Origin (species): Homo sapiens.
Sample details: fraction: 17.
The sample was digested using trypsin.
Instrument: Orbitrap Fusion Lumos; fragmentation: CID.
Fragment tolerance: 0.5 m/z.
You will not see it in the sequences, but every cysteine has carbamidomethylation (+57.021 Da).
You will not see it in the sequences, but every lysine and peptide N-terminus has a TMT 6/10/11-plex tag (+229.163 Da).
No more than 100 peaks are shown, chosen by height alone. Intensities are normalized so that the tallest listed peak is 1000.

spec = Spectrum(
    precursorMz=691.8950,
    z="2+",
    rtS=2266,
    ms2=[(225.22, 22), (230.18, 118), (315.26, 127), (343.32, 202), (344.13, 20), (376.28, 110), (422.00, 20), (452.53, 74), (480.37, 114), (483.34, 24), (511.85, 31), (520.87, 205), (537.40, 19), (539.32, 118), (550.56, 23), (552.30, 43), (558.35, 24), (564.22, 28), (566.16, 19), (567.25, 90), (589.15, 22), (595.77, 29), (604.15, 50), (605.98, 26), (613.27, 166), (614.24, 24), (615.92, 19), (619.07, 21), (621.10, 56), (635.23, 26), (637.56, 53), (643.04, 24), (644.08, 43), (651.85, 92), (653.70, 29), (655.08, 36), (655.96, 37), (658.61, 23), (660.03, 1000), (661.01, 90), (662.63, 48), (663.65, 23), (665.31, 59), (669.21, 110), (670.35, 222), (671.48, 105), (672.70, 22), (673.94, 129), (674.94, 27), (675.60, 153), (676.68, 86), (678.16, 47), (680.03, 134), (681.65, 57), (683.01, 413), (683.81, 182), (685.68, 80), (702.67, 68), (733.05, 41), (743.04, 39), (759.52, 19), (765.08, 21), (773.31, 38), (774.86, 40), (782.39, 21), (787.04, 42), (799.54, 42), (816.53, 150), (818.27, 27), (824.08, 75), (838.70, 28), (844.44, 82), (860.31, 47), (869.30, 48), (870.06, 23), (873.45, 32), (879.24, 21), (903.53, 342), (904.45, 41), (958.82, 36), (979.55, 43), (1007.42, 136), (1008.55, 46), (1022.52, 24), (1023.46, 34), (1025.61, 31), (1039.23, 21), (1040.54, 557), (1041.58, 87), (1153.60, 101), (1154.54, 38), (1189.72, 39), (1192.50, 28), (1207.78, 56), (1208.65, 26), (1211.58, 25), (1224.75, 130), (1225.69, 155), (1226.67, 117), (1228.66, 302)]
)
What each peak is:
  315.26 a1
  343.32 b1
  376.28 y1
  480.37 b2
  520.87 y6++
  539.32 y2
  567.25 b3
  683.01 parent-H2O++
  799.54 y4-NH3
  816.53 y4
  844.44 b5
  903.53 y5
  904.45 y5 isotope
  979.55 a6
  1007.42 b6
  1008.55 b6 isotope
  1022.52 y6-H2O
  1040.54 y6
  1041.58 y6 isotope
Best hit: LHSNYYK 99%
Elemental formula: C59[13C]8H101N13[15N]2O16
Theoretical neutral mass: 1381.7760 Da
Precursor error: -0.4 ppm
Backbone bonds with an ion: 5 of 6
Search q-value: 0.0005
Species: Homo sapiens
Precursor neutral mass: 1381.775 Da
Residues whose order the peaks leave open: N4-Y5